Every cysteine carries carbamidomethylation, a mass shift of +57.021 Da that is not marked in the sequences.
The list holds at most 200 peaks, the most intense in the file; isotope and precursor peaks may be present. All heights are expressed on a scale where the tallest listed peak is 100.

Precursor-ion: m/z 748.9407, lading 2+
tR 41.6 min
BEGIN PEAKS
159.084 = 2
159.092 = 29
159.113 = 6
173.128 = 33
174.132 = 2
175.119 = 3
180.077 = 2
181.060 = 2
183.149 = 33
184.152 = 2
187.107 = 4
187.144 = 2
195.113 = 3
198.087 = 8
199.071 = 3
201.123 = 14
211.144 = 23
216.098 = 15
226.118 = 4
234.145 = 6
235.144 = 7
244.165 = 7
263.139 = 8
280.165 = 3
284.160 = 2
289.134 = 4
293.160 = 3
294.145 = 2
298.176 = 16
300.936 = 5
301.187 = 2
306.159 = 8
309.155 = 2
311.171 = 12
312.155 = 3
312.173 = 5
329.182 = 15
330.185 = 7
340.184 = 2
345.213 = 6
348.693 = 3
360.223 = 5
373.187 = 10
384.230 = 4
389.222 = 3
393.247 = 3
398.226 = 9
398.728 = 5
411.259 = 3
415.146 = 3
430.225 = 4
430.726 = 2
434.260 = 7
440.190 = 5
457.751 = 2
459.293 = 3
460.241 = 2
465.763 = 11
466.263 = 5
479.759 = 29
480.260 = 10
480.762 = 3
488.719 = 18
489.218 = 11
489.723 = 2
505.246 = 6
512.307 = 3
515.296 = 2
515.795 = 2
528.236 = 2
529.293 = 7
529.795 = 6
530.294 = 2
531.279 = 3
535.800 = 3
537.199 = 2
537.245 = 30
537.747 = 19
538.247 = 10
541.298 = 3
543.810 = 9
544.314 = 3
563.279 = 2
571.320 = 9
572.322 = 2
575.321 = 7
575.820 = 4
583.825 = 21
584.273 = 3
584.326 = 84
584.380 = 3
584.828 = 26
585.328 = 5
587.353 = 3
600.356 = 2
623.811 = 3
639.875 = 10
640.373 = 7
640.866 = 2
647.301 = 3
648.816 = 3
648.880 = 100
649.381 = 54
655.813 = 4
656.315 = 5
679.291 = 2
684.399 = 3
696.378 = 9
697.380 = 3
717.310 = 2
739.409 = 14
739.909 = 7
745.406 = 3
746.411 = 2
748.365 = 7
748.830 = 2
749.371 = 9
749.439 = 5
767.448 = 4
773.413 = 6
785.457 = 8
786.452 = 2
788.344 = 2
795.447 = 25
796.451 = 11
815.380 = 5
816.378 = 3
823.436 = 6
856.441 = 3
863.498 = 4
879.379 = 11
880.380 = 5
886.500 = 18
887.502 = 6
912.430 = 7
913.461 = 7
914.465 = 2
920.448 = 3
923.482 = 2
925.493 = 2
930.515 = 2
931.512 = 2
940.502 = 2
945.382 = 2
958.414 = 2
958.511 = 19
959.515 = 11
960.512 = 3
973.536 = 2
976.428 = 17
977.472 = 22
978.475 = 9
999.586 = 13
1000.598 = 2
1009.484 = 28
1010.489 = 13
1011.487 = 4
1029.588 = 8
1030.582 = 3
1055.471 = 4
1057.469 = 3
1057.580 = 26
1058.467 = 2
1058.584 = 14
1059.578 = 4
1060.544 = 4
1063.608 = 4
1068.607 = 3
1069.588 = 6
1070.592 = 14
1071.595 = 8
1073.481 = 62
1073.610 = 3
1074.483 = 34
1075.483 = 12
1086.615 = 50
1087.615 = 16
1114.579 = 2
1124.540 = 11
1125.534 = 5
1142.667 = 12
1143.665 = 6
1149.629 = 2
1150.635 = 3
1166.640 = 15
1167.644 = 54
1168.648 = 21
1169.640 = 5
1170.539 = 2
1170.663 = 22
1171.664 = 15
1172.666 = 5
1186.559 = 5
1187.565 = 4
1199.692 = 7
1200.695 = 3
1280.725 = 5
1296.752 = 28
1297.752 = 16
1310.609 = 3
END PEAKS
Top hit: TVPISLTTLHSLSK
Probability correct: 99%
PTMs: none; Precursor error: +3.9 ppm; Explained intensity: 26%; Backbone bonds with an ion: 11 of 13; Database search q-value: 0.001
Assignments: 234.15 = y2, 434.26 = y4, 571.32 = y5, 684.40 = y6, 785.46 = y7, 886.50 = y8, 999.59 = y9, 1086.62 = y10, 543.81 = y10(2+), 1199.69 = y11, 600.36 = y11(2+), 1296.75 = y12, 648.88 = y12(2+), 201.12 = b2, 298.18 = b3, 411.26 = b4, 1063.61 = b10, 1150.64 = b11, 767.45 = y7-H2O, 1068.61 = y10-H2O, 1069.59 = y10-NH3, 639.88 = y12-H2O(2+), 280.17 = b3-H2O, 393.25 = b4-H2O, 173.13 = a2, 512.31 = internal-PISLT, 174.13 = a2 iso1, 544.31 = y10(2+) iso1, 572.32 = y5 iso1, 640.37 = y12-H2O(2+) iso1, 649.38 = y12(2+) iso1, 887.50 = y8 iso1, 1000.60 = y9 iso1, 1087.62 = y10 iso1, 1200.70 = y11 iso1, 1297.75 = y12 iso1

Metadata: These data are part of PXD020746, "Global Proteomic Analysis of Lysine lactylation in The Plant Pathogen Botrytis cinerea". Proteins were digested with trypsin. The instrument in this experiment was Q Exactive HF; ions were fragmented by HCD.